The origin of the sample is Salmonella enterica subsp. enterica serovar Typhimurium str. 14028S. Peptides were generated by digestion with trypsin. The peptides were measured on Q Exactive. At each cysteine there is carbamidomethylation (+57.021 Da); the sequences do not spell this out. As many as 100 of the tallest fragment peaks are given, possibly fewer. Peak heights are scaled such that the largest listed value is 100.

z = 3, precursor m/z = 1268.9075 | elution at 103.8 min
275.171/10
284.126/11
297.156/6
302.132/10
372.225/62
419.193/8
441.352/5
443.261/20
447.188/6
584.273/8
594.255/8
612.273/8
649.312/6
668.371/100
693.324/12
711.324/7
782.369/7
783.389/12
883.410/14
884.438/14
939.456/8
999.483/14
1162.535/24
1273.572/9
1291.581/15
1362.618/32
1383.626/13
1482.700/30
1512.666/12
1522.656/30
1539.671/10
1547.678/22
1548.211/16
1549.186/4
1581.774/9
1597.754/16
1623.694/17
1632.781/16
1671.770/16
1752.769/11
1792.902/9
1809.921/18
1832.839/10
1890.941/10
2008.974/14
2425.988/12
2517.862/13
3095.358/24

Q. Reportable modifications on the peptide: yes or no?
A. No, none.

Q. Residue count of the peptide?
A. 34 residues in total.

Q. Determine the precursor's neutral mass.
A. The expression (m/z − 1.00728) × 3 evaluates to 3803.701 Da.

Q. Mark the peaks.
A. 275.171 y2; 372.225 y3; 443.261 y4; 668.371 y6; 783.389 y7; 884.438 y8; 999.483 y9; 1162.535 y10; 1291.581 y11; 1362.618 y12; 1522.656 y13; 1623.694 y14; 1547.678 y28++; 302.132 b3; 612.273 b5; 711.324 b6; 782.369 b7; 1632.781 b15; 1273.572 y11-H2O; 284.126 b3-H2O; 447.188 b4-H2O; 594.255 b5-H2O; 693.324 b6-H2O; 584.273 a5; 297.156 int PQA

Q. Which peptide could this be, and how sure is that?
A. AETYFVALDDTGHVINSGYQTCAEYDTDPQAPKQ
Posterior probability: 0.99

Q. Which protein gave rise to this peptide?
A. Osmotically-inducible putative lipoprotein OsmE (osmE, A0A0F6B0P4, Salmonella typhimurium), residues 80 to 113; number of other genes with the same peptide: 2.

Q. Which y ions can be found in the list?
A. y2, y3, y4, y6, y7, y8, y9, y10, y11, y12, y13, y14 and y28.